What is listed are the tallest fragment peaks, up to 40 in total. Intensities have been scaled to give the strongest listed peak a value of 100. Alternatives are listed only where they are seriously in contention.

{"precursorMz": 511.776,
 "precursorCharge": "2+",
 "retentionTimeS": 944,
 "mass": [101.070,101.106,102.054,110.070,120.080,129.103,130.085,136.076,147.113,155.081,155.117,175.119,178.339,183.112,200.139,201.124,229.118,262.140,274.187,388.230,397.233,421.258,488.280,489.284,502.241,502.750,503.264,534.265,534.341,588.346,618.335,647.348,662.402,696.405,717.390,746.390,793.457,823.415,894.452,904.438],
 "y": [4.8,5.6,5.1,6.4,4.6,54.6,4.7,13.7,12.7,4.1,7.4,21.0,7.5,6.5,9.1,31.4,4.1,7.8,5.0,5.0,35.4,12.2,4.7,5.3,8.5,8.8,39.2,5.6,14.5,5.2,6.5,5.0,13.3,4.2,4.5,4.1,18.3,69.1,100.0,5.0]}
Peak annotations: [(175.119, "y1 +R"), (274.187, "y2 +V"), (421.258, "y3 +F"), (534.341, "y4 +I"), (823.415, "y6 +C(+57.02)Q(+0.98)"), (894.452, "y7 +A"), (200.139, "b2 +KA"), (183.112, "b2-NH3"), (101.106, "a1"), (503.264, "prec-NH3 2+"), (120.080, "Imm-F")]
Match: KAC(+57.02)Q(+0.98)IFVR
Confidence: 99%
Alternatives: none found
Modifications: carbamidomethylation on C3 and deamidation on Q4 | Theoretical neutral mass: 1021.5379 Da | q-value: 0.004 | Taxon: Homo sapiens | Precursor neutral mass: 1021.537 Da | Residues the ladder does not order: C3-Q4

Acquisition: Sample: Homo sapiens. Protein digestion was performed with trypsin. Measured on Orbitrap Fusion Lumos.